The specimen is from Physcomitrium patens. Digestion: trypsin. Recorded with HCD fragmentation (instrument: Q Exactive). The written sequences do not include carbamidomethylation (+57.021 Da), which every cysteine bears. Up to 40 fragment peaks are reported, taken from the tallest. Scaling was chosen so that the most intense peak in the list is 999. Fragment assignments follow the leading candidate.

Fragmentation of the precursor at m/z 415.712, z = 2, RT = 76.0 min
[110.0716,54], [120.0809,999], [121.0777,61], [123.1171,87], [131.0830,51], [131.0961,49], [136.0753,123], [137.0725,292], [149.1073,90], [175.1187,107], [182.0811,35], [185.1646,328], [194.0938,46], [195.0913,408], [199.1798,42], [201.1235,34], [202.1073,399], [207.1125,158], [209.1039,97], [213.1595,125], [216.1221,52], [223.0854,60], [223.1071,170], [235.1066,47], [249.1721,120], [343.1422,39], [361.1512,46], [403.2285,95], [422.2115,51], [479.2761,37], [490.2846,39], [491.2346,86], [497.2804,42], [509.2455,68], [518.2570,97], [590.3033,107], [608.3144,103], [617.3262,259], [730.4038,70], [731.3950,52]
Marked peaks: y2+ (223.1071), b2+ (209.1039), b5+ (422.2115), b6+ (509.2455), b7+ (608.3144), b6-H2O+ (491.2346), b7-H2O+ (590.3033), imm. H (110.0716), imm. F (120.0809)
Rank 1: AHGGVSVFG 98%
Chemical formula: C37H55N11O11
Backbone bonds with an ion: 4 of 8
Cleavage: one end was not made by the enzyme